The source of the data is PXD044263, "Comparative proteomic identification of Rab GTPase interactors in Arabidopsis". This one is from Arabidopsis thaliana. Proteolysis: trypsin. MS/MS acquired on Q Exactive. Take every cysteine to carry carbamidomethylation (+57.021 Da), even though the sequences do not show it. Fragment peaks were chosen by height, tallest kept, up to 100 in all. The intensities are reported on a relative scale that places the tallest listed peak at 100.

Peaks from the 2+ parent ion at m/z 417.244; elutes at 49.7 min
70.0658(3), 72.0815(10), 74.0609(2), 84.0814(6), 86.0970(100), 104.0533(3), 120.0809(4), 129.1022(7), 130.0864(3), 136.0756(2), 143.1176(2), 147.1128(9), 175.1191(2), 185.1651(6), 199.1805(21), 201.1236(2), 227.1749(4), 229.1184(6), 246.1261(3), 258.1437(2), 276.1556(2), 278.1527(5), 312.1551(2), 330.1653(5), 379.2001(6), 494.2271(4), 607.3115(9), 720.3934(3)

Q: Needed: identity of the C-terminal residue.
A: K = lysine.

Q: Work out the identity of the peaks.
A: 147.11 = y1, 278.15 = y2, 379.20 = y3, 494.23 = y4, 607.31 = y5, 720.39 = y6, 227.17 = b2, 129.10 = y1-H2O, 130.09 = y1-NH3, 199.18 = a2, 201.12 = internal-LD-CO, 229.12 = internal-LD, 312.16 = internal-LDT-H2O, 330.17 = internal-LDT, 74.06 = imm T, 84.08 = imm K-NH3, 86.10 = imm L/I, 104.05 = imm M

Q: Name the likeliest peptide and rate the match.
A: LLLDTMK [very high]

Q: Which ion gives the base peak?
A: Ion imm L/I is the peak at m/z 86.0970: the immonium ion of leucine or isoleucine.

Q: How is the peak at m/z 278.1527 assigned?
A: Assignment for m/z 278.1527: y2, i.e. the last 2 residues (MK), charge 1+.

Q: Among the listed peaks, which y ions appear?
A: y1, y2, y3, y4, y5 and y6.